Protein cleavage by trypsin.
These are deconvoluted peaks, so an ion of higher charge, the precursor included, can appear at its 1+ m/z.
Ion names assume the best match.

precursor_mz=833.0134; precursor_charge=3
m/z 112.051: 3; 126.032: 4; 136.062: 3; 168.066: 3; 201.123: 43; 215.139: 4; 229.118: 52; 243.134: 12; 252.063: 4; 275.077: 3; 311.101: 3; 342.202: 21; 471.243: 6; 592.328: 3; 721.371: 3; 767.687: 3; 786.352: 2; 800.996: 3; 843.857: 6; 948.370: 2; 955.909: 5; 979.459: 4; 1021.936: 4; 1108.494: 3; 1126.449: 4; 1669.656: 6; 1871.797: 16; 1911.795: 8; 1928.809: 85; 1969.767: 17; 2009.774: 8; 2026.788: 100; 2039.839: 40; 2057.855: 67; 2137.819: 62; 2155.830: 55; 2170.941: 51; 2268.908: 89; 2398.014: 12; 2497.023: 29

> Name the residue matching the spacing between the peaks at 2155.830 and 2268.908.
Gap: 113.078 | Match: leucine or isoleucine (L/I) | Residue mass: 113.084

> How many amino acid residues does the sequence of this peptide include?
Residue count: 21.

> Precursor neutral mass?
The expression (m/z − 1.00728) × 3 evaluates to 2496.018 Da.

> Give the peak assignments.
592.328 [y(5)+], 721.371 [y(6)+ +E], 979.459 [y(8)+ +EE], 1108.494 [y(9)+ +E], 1669.656 [y(13)+], 1969.767 [y(16)+ +GQD], 2026.788 [y(17)+ +G], 2155.830 [y(18)+ +E], 2268.908 [y(19)+ +L], 229.118 [b(2)+ +DL], 342.202 [b(3)+ +L], 471.243 [b(4)+ +E], 786.352 [y(13)-H3PO4++], 843.857 [y(14)-H3PO4++], 948.370 [y(15)-NH3++], 1871.797 [y(16)-H3PO4+], 1928.809 [y(17)-H3PO4+], 2009.774 [y(17)-NH3+], 2057.855 [y(18)-H3PO4+], 2137.819 [y(18)-H2O+], 2170.941 [y(19)-H3PO4+], 1126.449 [y(19)-NH3++], 201.123 [a(2)+], 2497.023 [p+], 215.139 [internal LE-CO], 243.134 [internal LE]

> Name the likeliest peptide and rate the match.
DLLEGGQDS(ph)HQEEEEETSKEK
Estimated confidence: 99%
Close rivals: none close

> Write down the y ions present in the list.
y5, y6, y8, y9, y13, y16, y17, y18 and y19.

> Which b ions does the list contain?
b2, b3 and b4.

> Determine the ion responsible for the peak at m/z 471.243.
The signal at m/z 471.243 is annotated b(4)+: the first 4 residues (DLLE), charge 1+.